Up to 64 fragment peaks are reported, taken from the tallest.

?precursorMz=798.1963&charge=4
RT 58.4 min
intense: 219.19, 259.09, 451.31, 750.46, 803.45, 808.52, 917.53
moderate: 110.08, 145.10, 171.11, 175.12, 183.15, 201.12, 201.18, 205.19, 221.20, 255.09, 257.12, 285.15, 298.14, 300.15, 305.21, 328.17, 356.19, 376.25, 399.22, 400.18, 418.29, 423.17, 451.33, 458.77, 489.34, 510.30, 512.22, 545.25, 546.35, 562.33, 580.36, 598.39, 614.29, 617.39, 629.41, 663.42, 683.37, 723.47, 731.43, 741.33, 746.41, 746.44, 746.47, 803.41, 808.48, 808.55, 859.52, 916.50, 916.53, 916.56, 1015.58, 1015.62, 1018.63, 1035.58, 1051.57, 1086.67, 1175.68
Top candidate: [iTRAQ8plex]-AIGAEGLVAGQVVDIASEGIADVGLEK[iTRAQ8plex]
Estimated confidence: 90%
Mods: an iTRAQ 8-plex tag on the N-terminus and an iTRAQ 8-plex tag on K27
Formula: C126[13C]14H237N35[15N]2O46
Share of listed intensity explained: 36%
Backbone bonds with an ion: 12 of 26
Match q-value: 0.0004
Labelled peaks:
ion	m/z
b6+	803.45
y1+	451.31
y4+	750.46
EGL internal	300.15
b2+	489.34
y2+	580.36
b8+	1015.62
AGQ internal	257.12
b7+	916.53
y7+	1035.58
intact tag	305.21
b3+	546.35
VAGQ internal	356.19
b5+	746.44
EGLV internal	399.22
b4+	617.39
b1+	376.25

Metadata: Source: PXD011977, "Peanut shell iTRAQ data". The sample was sourced from Arachis hypogaea. The proteins underwent trypsin digestion. Instrument used: TripleTOF 5600.